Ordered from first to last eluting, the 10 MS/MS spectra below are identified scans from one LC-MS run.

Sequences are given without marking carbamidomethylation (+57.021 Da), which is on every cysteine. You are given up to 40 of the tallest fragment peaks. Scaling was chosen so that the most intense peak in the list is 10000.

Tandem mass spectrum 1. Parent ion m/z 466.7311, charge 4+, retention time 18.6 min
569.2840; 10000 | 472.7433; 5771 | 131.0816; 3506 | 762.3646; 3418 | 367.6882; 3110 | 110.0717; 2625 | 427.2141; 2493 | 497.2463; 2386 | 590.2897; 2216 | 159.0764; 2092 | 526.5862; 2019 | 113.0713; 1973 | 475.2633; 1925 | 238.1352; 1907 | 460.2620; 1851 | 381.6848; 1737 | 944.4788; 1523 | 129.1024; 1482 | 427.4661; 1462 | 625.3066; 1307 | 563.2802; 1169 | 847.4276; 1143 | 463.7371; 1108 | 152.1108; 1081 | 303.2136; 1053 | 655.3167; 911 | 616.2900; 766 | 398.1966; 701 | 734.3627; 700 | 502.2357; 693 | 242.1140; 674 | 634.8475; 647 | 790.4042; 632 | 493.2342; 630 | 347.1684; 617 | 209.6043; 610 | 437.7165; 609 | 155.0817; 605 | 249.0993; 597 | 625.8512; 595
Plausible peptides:
#1 GTPARGDQHPGSIDGDRK	fairly confident, 90%
Chemical formula: C75H122N28O28 | Bond coverage: 8 of 17 | Neutral mass: 1862.895 Da | Order not shown by the fragments: G1-T2, P3-D7, Q8-H9, S12-I13, G15-D16, R17-K18
Fragment assignments:
Imm-H 110.0717
y1-H2O 129.1024
a2 131.0816
y2 2+ 152.1108
PG internal 155.0817
b2 159.0764
y4 2+ 238.1352
PGS internal 242.1140
y2 303.2136
y16 4+ 427.2141
y16 4+ iso1 427.4661
y9-H2O 2+ 463.7371
y9 2+ 472.7433
y4 475.2633
PARGD internal 497.2463
y16 3+ 569.2840
y5 590.2897
PARGDQ internal 625.3066
b7 655.3167
y7 790.4042
y8 847.4276
y9 944.4788

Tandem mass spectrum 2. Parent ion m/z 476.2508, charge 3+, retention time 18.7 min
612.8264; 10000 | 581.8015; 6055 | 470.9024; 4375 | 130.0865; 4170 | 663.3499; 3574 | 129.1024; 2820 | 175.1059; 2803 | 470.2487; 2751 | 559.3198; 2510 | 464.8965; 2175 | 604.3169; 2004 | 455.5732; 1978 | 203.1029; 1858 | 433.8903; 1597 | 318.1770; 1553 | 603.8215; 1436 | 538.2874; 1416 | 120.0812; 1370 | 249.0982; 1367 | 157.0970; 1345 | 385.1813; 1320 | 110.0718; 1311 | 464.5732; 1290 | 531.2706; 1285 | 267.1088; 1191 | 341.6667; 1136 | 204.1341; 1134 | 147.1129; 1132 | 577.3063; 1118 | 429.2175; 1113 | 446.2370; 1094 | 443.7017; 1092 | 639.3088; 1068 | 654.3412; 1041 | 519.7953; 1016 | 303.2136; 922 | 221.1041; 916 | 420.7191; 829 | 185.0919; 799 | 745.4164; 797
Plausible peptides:
#1 TTADRHSVIQNGK	confident, 99%
Chemical formula: C58H99N21O21 | Bond coverage: 11 of 12 | Neutral mass: 1425.731 Da | Order not shown by the fragments: R5-H6
Fragment assignments:
Imm-H 110.0718
y1-H2O 129.1024
y1-NH3 130.0865
y1 147.1129
a2 175.1059
b2-H2O 185.0919
b2 203.1029
y2 204.1341
y3 318.1770
b6 2+ 341.6667
b7 2+ 385.1813
y4 446.2370
p-H2O 3+ 470.2487
y9 2+ 519.7953
y5 559.3198
y10 2+ 577.3063
y11-H2O 2+ 603.8215
y11-NH3 2+ 604.3169
y11 2+ 612.8264
y12-H2O 2+ 654.3412
y12 2+ 663.3499
y7 745.4164

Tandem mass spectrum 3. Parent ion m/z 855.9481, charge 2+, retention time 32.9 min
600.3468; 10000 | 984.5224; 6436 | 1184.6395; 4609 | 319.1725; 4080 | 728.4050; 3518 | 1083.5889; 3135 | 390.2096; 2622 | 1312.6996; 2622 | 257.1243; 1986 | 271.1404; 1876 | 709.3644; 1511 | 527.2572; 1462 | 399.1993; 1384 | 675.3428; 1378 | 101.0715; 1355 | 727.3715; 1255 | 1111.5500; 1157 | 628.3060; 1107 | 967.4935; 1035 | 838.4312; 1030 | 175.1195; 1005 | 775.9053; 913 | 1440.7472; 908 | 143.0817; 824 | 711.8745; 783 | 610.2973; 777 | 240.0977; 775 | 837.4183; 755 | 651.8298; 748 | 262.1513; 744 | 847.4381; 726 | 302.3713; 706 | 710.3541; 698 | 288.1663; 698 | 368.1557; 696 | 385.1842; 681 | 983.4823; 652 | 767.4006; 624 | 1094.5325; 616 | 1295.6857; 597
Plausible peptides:
#1 AAQQQTVQQQPLAGSR	confident, 99%
Chemical formula: C70H119N25O25 | Bond coverage: 12 of 15 | Neutral mass: 1709.882 Da | Order not shown by the fragments: P11-L12
Fragment assignments:
Imm-Q 101.0715
b2 143.0817
y1 175.1195
QQ internal 257.1243
y2 262.1513
b3 271.1404
y3 319.1725
QQQ internal 385.1842
y4 390.2096
b4 399.1993
b5 527.2572
y6 600.3468
b6-H2O 610.2973
b6 628.3060
b7-H2O 709.3644
b7-NH3 710.3541
y13-H2O 2+ 711.8745
b7 727.3715
y7 728.4050
y14-H2O 2+ 775.9053
b8-H2O 837.4183
p-NH3 2+ 847.4381
y9-NH3 967.4935
b9 983.4823
y9 984.5224
y10 1083.5889
b10-NH3 1094.5325
b10 1111.5500
y11 1184.6395
y12 1312.6996
y13 1440.7472

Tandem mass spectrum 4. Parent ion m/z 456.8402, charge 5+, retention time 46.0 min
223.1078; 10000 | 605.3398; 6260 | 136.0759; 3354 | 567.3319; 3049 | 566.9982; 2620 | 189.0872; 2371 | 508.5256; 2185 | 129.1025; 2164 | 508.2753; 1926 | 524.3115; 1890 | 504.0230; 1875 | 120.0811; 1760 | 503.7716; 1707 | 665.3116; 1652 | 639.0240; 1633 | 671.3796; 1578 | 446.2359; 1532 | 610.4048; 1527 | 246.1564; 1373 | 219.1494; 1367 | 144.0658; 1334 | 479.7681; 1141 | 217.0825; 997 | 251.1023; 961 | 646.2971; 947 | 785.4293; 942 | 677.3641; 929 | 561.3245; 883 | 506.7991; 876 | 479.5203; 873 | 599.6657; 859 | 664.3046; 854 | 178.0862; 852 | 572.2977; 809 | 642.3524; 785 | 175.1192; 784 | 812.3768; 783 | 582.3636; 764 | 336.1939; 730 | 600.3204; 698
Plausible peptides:
#1 SYDTDQGRVFVKVNPKAEAR	confident, 99%
Chemical formula: C99H158N30O32 | Bond coverage: 11 of 19 | Neutral mass: 2279.165 Da | Order not shown by the fragments: S1-Y2, G7-V11, K12-V13, P15-K16, A17-E18
Fragment assignments:
Imm-F 120.0811
Imm-Y 136.0759
y1 175.1192
DT-CO internal 189.0872
DT internal 217.0825
a2 223.1078
y2 246.1564
b2 251.1023
y6 2+ 336.1939
y4 446.2359
y9 2+ 506.7991
y14 3+ 524.3115
y15 3+ 566.9982
y15 3+ iso1 567.3319
y16 3+ 605.3398
y17 3+ 639.0240
y6 671.3796
y18 3+ 677.3641
y7 785.4293

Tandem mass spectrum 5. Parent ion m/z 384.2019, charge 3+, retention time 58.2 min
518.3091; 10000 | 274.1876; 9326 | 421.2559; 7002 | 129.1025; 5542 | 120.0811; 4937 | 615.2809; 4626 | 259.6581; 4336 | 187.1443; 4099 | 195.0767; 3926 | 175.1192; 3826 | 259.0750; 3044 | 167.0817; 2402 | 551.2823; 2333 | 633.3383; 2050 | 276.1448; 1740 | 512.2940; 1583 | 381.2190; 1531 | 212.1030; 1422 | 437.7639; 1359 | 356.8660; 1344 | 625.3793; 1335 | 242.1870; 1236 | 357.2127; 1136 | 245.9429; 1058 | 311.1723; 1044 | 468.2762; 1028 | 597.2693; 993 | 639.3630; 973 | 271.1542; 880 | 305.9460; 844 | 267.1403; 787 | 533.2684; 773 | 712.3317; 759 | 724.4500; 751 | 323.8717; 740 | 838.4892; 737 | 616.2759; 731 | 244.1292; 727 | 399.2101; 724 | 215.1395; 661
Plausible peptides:
#1 EM(ox)LKDPFVR	confident, 99%
Chemical formula: C51H83N13O15S | Bond coverage: 7 of 8 | Neutral mass: 1149.584 Da | Order not shown by the fragments: E1-M2
Fragment assignments:
Imm-F 120.0811
y1 175.1192
LK internal 242.1870
KD internal 244.1292
b2-H2O 259.0750
y4 2+ 259.6581
y2 274.1876
LKD internal 357.2127
y6 2+ 381.2190
y3 421.2559
y7 2+ 437.7639
y4 518.3091
b5-H2O 615.2809
y5 633.3383
b6-H2O 712.3317

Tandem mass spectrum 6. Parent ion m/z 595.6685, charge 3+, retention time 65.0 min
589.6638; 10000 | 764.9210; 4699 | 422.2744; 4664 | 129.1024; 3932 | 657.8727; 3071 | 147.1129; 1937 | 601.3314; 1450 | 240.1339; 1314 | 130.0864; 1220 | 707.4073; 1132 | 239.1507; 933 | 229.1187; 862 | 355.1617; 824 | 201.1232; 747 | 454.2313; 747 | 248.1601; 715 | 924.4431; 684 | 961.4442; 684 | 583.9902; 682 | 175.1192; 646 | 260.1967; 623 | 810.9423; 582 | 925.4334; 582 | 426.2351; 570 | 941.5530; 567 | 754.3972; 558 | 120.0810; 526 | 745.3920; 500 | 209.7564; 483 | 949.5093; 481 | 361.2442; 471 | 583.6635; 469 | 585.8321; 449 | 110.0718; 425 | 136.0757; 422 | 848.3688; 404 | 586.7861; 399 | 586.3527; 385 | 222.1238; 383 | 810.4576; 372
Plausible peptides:
#1 QKDVLNEDVRNLTLK	confident, 99%
Chemical formula: C76H133N23O26 | Bond coverage: 8 of 14 | Neutral mass: 1783.984 Da | Order not shown by the fragments: Q1-K2, N6-D8, V9-L12
Fragment assignments:
b2-H2O 2+ 120.0810
y1-H2O 129.1024
y1-NH3 130.0864
y1 147.1129
b2-H2O 239.1507
b2-NH3 240.1339
y2 260.1967
b3-NH3 355.1617
y3 361.2442
y7 2+ 422.2744
b4-NH3 454.2313
p-H2O 3+ 589.6638
y10 2+ 601.3314
y11 2+ 657.8727
y12 2+ 707.4073
b13-H2O 2+ 754.3972
y13 2+ 764.9210
b14-H2O 2+ 810.9423
b8-H2O 924.4431
b8-NH3 925.4334

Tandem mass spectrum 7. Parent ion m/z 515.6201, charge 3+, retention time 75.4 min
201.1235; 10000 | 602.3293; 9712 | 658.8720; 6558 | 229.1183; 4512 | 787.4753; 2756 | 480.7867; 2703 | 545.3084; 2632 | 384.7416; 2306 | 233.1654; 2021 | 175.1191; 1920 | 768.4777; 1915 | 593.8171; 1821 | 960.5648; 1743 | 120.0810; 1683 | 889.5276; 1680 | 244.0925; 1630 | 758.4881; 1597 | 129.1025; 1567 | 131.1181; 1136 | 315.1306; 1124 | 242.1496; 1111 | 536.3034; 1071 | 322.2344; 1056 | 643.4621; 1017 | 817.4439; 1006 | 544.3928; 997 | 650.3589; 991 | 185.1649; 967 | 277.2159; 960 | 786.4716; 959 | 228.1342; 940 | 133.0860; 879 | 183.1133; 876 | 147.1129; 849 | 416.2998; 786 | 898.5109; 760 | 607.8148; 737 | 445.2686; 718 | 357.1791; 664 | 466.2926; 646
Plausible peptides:
#1 DLINEAMDVKLKR	confident, 99%
Chemical formula: C66H117N19O21S | Bond coverage: 10 of 12 | Neutral mass: 1543.838 Da | Order not shown by the fragments: D1-L2, L11-K12
Fragment assignments:
y1 175.1191
a2 201.1235
IN internal 228.1342
b2 229.1183
NE internal 244.0925
NEA internal 315.1306
y5 2+ 322.2344
INE internal 357.1791
y3 416.2998
y7 2+ 445.2686
y8 2+ 480.7867
y9-H2O 2+ 536.3034
y4 544.3928
y9 2+ 545.3084
y10-NH3 2+ 593.8171
y10 2+ 602.3293
y5 643.4621
y11-NH3 2+ 650.3589
y11 2+ 658.8720
y6 758.4881
y7 889.5276
y8 960.5648

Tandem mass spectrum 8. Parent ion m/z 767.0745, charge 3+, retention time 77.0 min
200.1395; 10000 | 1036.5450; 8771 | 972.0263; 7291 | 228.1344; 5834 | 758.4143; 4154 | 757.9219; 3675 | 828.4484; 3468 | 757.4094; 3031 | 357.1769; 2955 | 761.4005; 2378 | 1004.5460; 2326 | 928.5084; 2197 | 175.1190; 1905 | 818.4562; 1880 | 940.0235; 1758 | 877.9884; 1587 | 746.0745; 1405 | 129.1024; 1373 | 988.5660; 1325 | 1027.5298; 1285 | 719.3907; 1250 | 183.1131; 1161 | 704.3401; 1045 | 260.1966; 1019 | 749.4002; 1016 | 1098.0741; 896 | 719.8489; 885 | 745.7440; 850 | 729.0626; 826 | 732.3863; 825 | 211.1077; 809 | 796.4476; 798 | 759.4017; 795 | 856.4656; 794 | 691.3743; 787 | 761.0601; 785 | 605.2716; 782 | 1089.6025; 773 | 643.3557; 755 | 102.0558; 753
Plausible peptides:
#1 NLESTVSQIEKEKM(ox)LLQHR	fairly confident, 90%
Chemical formula: C97H167N29O33S | Bond coverage: 7 of 18 | Neutral mass: 2298.202 Da | Order not shown by the fragments: S7-H18
Fragment assignments:
Imm-E 102.0558
y1 175.1190
a2 200.1395
b2-NH3 211.1077
b2 228.1344
b3 357.1769
y18 3+ 729.0626
p-CH4SO 3+ 745.7440
p-CH4SO 3+ iso1 746.0745
p-NH3 3+ 761.4005
y13-CH4SO 2+ 796.4476
y13 2+ 828.4484
y14 2+ 877.9884
y15 2+ 928.5084
y16-CH4SO 2+ 940.0235
y16 2+ 972.0263
y17-CH4SO 2+ 1004.5460
y17-H2O 2+ 1027.5298
y17 2+ 1036.5450

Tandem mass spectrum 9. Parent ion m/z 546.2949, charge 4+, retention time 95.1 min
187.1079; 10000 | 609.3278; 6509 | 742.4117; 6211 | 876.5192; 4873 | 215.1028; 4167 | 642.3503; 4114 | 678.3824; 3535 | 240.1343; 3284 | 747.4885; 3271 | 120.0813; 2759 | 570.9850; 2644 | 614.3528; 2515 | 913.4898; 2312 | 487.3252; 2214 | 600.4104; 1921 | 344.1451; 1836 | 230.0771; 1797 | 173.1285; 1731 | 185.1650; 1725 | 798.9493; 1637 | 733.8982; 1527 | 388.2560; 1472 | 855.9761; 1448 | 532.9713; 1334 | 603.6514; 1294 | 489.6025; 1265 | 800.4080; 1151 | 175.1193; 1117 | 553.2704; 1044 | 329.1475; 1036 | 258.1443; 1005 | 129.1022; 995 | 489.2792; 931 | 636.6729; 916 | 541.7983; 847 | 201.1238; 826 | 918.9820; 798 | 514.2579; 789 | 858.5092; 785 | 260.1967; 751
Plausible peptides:
#1 GSLVDNIQQHFLLSDRLAR	fairly confident, 90%
Chemical formula: C95H156N30O29 | Bond coverage: 8 of 18 | Neutral mass: 2181.150 Da | Order not shown by the fragments: G1-L3, H10-A18
Fragment assignments:
Imm-F 120.0813
SL-CO internal 173.1285
y1 175.1193
VD-CO internal 187.1079
SL internal 201.1238
VD internal 215.1028
DN internal 230.0771
b3-H2O 240.1343
b3 258.1443
VDN internal 329.1475
y13 3+ 532.9713
p-H2O 4+ 541.7983
y14 3+ 570.9850
y15 3+ 609.3278
y10 2+ 614.3528
y16 3+ 642.3503
y11 2+ 678.3824
y12-NH3 2+ 733.8982
y12 2+ 742.4117
y13 2+ 798.9493
y14 2+ 855.9761
y15 2+ 913.4898

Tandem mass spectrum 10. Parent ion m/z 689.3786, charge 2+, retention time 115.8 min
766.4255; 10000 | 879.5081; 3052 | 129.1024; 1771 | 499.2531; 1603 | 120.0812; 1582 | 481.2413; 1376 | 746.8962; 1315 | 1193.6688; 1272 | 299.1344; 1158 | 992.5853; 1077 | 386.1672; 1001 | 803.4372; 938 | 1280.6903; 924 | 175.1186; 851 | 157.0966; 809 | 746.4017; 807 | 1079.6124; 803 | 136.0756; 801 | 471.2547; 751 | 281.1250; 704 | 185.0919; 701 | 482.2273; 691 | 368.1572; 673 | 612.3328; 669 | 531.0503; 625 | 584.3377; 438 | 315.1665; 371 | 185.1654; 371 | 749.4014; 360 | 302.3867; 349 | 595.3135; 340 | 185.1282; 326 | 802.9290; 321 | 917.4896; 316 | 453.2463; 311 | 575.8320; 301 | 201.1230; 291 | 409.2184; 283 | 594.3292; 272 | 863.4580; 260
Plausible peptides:
#1 PSNSLIPFLSFR	confident, 99%
Chemical formula: C65H100N16O17 | Bond coverage: 8 of 11 | Neutral mass: 1376.743 Da | Order not shown by the fragments: P7-L9, S10-F11
Fragment assignments:
Imm-F 120.0812
a2 157.0966
y1 175.1186
b2 185.0919
SL internal 201.1230
b3-H2O 281.1250
b3 299.1344
NSL internal 315.1665
b4-H2O 368.1572
b4 386.1672
y3 409.2184
a5 471.2547
b5-H2O 481.2413
b5-NH3 482.2273
b5 499.2531
a6 584.3377
b6-H2O 594.3292
b6-NH3 595.3135
b6 612.3328
y6-NH3 749.4014
y6 766.4255
y7 879.5081
y8 992.5853
y9 1079.6124
y10 1193.6688
y11 1280.6903

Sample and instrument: Sampled organism(s): Homo sapiens. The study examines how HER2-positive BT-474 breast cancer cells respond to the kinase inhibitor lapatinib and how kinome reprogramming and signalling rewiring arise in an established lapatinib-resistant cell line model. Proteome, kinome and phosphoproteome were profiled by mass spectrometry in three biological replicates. Experimental condition: material: cultured breast cancer cells. Proteolysis was carried out with trypsin. Method used for fragmentation: HCD.